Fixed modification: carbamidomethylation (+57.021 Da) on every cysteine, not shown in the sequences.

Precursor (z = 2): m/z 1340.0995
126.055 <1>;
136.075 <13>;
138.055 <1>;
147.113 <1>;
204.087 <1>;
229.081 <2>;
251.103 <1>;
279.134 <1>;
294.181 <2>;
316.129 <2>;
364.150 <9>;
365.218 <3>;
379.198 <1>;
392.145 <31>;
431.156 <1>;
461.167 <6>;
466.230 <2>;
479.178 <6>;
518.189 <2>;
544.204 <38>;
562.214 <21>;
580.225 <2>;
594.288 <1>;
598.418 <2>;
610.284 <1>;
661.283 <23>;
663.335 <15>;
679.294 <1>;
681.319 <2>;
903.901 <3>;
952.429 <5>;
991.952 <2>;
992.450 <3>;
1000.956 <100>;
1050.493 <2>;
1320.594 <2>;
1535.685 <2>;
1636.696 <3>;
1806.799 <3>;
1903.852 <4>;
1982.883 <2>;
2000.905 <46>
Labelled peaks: y1 +K 147.113 | y2 +F 294.181 | y3 +A 365.218 | y5 +ND 594.288 | y17 1320.594 | y20 +GSA 1535.685 | y23 +PSS 1806.799 | y23^2+ 903.901 | y24 +P 1903.852 | y24^2+ 952.429 | y25 +P 2000.905 | y25^2+ 1000.956 | y26^2+ +V 1050.493 | b2 +[Acetyl]-AD 229.081 | b3 +Y 392.145 | b4 +S 479.178 | b5 +T 580.225 | b6 +V 679.294 | y25-H2O 1982.883 | y25-H2O^2+ 991.952 | y25-NH3^2+ 992.450 | b4-H2O 461.167 | b5-H2O 562.214 | b6-H2O 661.283 | a3 364.150 | internal YS 251.103 | internal PPPS 379.198 | internal PPPSS 466.230 | immonium Y 136.075
Hits:
1) [Acetyl]-ADYSTVPPPSSGSAGGGGGGGGGGGVNDAFK: fairly high
Modifications: acetylation on the N-terminus; Molecular formula: C112H167N33O44; Monoisotopic mass: 2678.1845 Da; Precursor error: -0.0 ppm; Cleavages seen: 13 of 30; Observed mass: 2678.184 Da

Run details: The sample under study is from Homo sapiens. Recorded for this sample: material: cells; strain: 143B.TK- and its rho0 derivative (mixed); method: SILAC labelling, Q Exactive; silac mix: rho0 cells versus parental 143B.TK- cells. Digestion was done with trypsin. Tandem mass spectra were obtained by HCD.